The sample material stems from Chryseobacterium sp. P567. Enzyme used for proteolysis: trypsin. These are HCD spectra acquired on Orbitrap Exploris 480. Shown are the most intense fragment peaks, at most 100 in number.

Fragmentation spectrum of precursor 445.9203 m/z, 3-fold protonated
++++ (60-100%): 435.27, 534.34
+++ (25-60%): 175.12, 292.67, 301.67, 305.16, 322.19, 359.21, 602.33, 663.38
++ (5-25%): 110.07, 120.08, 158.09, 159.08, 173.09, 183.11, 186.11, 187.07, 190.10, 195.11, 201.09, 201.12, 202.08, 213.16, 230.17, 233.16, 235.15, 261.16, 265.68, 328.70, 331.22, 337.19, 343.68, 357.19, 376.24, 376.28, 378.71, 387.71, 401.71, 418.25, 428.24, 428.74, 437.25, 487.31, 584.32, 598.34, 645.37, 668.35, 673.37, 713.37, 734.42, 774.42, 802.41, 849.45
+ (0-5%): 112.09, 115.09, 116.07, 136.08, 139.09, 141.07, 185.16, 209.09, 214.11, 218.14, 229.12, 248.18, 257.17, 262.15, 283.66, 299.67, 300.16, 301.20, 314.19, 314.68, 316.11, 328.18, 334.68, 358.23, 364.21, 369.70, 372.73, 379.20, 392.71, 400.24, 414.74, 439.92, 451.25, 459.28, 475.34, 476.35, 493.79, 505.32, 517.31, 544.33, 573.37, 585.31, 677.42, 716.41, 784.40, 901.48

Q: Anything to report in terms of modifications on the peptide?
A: Yes, it bears a TMT 6/10/11-plex tag on K2.

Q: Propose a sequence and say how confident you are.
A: EK(tmt)DAEVLFR (very strong, 99%)

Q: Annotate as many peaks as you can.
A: 112.09 = R-NH3 immonium, 120.08 = F immonium, 158.09 = y1-NH3, 159.08 = int. DA-CO, 173.09 = int. AE-CO, 175.12 = y1, 185.16 = int. VL-CO, 187.07 = int. DA, 201.09 = int. AE, 201.12 = int. EV-CO, 213.16 = int. VL, 218.14 = y3++, 229.12 = int. EV, 230.17 = whole tag, 233.16 = int. LF-CO, 235.15 = b2-H2O++, 261.16 = int. LF, 292.67 = b3-H2O++, 300.16 = int. AEV, 301.67 = b3++, 305.16 = y2-NH3, 316.11 = int. DAE, 322.19 = y2, 328.18 = b4-H2O++, 337.19 = b4++, 392.71 = b5-H2O++, 401.71 = b5++, 418.25 = y3-NH3, 435.27 = y3, 439.92 = parent-H2O+++, 451.25 = b6++, 487.31 = b2, 517.31 = y4-NH3, 534.34 = y4, 544.33 = int. K(tmt)DA, 584.32 = b3-H2O, 585.31 = b3-NH3, 602.33 = b3, 645.37 = y5-H2O, 663.38 = y5, 673.37 = b4, 716.41 = y6-H2O, 734.42 = y6, 774.42 = a5, 784.40 = b5-H2O, 802.41 = b5, 849.45 = y7, 901.48 = b6

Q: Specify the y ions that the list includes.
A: y1, y2, y3, y4, y5, y6 and y7.